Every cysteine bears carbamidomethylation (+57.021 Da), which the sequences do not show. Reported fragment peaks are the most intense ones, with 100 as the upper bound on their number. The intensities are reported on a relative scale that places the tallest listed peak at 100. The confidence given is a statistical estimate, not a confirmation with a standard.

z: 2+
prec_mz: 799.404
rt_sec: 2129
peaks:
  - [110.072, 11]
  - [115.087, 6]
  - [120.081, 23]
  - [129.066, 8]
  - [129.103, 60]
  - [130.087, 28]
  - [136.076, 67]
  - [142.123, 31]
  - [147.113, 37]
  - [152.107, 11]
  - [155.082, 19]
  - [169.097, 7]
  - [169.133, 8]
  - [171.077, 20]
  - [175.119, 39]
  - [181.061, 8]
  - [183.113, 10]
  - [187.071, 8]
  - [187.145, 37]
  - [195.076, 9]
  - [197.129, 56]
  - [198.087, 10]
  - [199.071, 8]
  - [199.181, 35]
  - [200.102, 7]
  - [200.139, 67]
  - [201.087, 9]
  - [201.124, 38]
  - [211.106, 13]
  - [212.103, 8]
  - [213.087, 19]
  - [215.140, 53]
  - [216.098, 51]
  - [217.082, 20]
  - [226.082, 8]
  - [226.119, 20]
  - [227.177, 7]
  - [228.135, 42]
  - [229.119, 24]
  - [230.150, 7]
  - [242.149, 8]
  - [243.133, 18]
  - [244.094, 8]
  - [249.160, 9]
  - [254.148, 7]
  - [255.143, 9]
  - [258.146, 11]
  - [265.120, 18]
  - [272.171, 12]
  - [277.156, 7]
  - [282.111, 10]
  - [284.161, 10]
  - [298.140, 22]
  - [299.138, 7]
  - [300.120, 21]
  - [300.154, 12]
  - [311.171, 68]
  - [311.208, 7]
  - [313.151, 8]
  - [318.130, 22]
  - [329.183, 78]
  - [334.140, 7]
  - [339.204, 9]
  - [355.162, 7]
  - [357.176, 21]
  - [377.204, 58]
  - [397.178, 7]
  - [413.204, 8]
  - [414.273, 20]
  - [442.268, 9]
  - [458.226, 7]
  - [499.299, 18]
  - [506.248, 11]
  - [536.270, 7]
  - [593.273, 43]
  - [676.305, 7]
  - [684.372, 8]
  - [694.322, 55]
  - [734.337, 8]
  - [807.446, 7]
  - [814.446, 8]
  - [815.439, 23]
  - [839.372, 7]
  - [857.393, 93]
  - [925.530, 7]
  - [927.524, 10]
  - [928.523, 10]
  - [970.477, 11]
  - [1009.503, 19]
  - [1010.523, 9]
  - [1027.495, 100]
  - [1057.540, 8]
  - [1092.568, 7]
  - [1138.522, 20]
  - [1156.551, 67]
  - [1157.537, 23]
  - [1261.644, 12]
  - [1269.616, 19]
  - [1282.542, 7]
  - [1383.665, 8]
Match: LTNLEGIYTSETEK
Estimated confidence: 99%
Mods: none | Calculated mass: 1596.7883 Da | Explained intensity: 65% | Bond coverage: 11 of 13 | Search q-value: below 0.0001 | Neutral mass: 1596.793 Da
Interpreted peaks:
129.10,y1-18
130.09,y1-17
136.08,imm. Y
147.11,y1
187.07,int EG
187.15,a2
197.13,b2-18
198.09,int TN-18
199.07,int SE-18
200.14,int NL-28
215.14,b2
216.10,int TN
217.08,int SE
228.14,int NL
243.13,int LE
249.16,int IY-28
258.15,y2-18
265.12,int YT
277.16,int IY
300.12,int TSE-18
300.15,int LEG
311.17,b3-18
318.13,int TSE
329.18,b3
357.18,int NLE
377.20,y3
414.27,a4
442.27,b4
458.23,int TNLE
506.25,y4
593.27,y5
694.32,y6
839.37,y7-18
857.39,y7
970.48,y8
1027.50,y9
1092.57,b10
1138.52,y10-18
1156.55,y10
1269.62,y11
1383.67,y12

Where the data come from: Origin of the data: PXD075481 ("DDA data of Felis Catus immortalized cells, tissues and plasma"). The sample derives from Felis catus. The digesting enzyme was trypsin. Spectra were acquired by HCD fragmentation; the instrument was Q Exactive HF.